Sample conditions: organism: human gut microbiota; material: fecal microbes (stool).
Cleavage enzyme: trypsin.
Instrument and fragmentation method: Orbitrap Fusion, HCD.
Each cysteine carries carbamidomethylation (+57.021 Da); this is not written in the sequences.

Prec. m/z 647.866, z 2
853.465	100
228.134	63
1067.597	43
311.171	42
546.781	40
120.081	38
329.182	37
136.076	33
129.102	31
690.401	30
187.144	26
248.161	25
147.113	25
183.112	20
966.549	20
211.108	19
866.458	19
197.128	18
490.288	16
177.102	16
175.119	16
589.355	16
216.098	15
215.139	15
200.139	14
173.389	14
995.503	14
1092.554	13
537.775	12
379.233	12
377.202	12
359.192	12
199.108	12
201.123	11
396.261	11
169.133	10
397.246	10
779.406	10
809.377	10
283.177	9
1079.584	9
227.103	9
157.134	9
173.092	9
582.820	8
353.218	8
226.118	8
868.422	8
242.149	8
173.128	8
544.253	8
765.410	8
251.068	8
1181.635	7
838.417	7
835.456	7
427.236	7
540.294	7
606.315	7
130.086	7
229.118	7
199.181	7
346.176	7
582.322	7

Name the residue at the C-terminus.
Lysine (K)

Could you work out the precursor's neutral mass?
With 1.00728 as the proton mass, (m/z − 1.00728) × 2 = 1293.717 Da.

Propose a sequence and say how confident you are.
LNTIYTVIETK
Assignment confidence: very strong, 99%
Alternatives: none

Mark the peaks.
y1-H2O+ 129.10
y1-NH3+ 130.09
immonium Y 136.08
y1+ 147.11
TV-CO internal 173.13
TV-H2O internal 183.11
TI-CO internal 187.14
TI-H2O internal 197.13
a2+ 200.14
TV internal 201.12
b2-NH3+ 211.11
TI internal 215.14
NT internal 216.10
b2+ 228.13
y2+ 248.16
b3-H2O+ 311.17
b3+ 329.18
y3-H2O+ 359.19
y3+ 377.20
y7++ 427.24
y4+ 490.29
y10-H2O++ 582.32
y10-H2O++ isotope 582.82
y5+ 589.36
y6+ 690.40
y7-H2O+ 835.46
y7+ 853.47
y8+ 966.55
y9+ 1067.60
y10+ 1181.64

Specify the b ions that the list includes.
b2 and b3.

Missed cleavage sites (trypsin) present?
No site was missed.

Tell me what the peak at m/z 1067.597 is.
m/z 1067.597: y9+, the last 9 residues (TIYTVIETK), charge 1+.

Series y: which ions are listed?
y1, y2, y3, y4, y5, y6, y7, y8, y9 and y10.